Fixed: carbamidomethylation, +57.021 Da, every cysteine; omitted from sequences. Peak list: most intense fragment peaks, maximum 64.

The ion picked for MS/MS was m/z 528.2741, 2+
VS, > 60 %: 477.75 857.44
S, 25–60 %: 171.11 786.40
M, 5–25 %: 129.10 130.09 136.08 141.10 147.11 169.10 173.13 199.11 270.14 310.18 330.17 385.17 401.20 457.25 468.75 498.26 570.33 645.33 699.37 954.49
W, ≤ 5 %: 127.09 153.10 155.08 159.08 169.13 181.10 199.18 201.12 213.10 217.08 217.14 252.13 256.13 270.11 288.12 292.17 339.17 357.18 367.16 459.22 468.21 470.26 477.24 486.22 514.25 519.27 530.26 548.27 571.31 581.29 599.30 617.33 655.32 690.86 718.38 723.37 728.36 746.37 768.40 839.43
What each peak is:
m/z 477.75: y8++
m/z 857.44: y7
m/z 786.40: y6
m/z 171.11: a2
m/z 199.11: b2
m/z 310.18: y2
m/z 147.11: y1
m/z 129.10: y1-H2O
m/z 136.08: immonium Y
m/z 954.49: y8
m/z 141.10: int. PA-CO
m/z 169.10: int. PA
m/z 457.25: y3
m/z 570.33: y4
m/z 468.75: y8-H2O++
m/z 130.09: y1-NH3
m/z 699.37: y5
m/z 270.14: b3
m/z 330.17: int. SEL
m/z 645.33: int. PASELF
m/z 498.26: int. PASEL
m/z 385.17: int. PASE
m/z 401.20: int. ASEL
m/z 519.27: prec-H2O++
m/z 252.13: b3-H2O
m/z 477.24: int. SELF
m/z 288.12: int. ASE
m/z 256.13: int. PAS
m/z 181.10: b2-H2O
m/z 728.36: b7-H2O
m/z 599.30: b6
m/z 839.43: y7-H2O
m/z 292.17: y2-H2O
m/z 768.40: y6-H2O
m/z 357.18: b4
m/z 581.29: b6-H2O
m/z 468.21: b5-H2O
m/z 718.38: a7
m/z 159.08: int. AS
m/z 217.08: int. SE
m/z 270.11: int. ASE-H2O
m/z 486.22: b5
m/z 746.37: b7
m/z 339.17: b4-H2O
m/z 571.31: a6
Peptide: TPASELFYK (confident, 99%)
Modified residues: none
Share of listed intensity explained: 91%
Cleavages seen: 8 of 8
Stretches of unproven order: none

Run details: Species listed for the study: Sulfurospirillum multivorans and Sulfurospirillum cavolei NBRC 109482. Recorded for this sample: material: cells; extract: crude extract, short SDS gel cleanup. Digestion protease: trypsin. Instrument = Orbitrap Fusion; fragmentation = HCD.